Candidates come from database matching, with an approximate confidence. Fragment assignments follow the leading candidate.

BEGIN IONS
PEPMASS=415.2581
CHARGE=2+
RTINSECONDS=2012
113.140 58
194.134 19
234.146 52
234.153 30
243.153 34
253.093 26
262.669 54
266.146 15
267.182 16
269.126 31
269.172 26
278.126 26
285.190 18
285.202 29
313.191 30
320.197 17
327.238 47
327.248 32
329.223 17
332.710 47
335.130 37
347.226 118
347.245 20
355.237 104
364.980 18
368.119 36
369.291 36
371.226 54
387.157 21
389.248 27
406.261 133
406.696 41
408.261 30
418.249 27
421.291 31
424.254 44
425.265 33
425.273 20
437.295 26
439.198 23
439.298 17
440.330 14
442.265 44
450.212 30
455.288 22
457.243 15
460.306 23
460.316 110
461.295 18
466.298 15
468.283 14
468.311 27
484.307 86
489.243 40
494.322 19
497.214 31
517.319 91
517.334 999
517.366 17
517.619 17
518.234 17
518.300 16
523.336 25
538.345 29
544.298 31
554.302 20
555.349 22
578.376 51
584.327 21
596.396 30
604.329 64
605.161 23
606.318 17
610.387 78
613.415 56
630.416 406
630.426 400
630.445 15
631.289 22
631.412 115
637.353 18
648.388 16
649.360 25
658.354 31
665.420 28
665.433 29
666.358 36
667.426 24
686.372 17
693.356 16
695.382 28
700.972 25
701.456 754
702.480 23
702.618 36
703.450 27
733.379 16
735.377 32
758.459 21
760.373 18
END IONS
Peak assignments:
234.15 y(2) +SK
347.23 y(3) +L
460.32 y(4) +L
517.33 y(5) +G
630.42 y(6) +L
701.46 y(7) +A
313.19 b(4)
329.22 y(3)-H2O
578.38 b(7)-H2O
285.19 a(4)
406.26 prec-H2O^2
355.24 int ALGL
371.23 int GLLS
Sequences that fit:
  GAALGLLSK - 99%
Molecular formula: C37H68N10O11; Calculated mass: 828.5069 Da; Mass error: -6.3 ppm; Explained intensity: 49%; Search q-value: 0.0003; Protein match: RagB/SusD family nutrient uptake outer membrane protein (D1632_13010, A0A3M7L919); Organism: Chryseobacterium nematophagum; Observed mass: 828.502 Da

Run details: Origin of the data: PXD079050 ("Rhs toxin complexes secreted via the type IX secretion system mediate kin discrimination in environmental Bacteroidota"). The analysed material came from Chryseobacterium nematophagum. The sample: material: culture supernatant (secreted proteins); genotype: wild type; time: overnight culture; extract: TCA precipitation. Enzyme: trypsin. Instrument: timsTOF HT.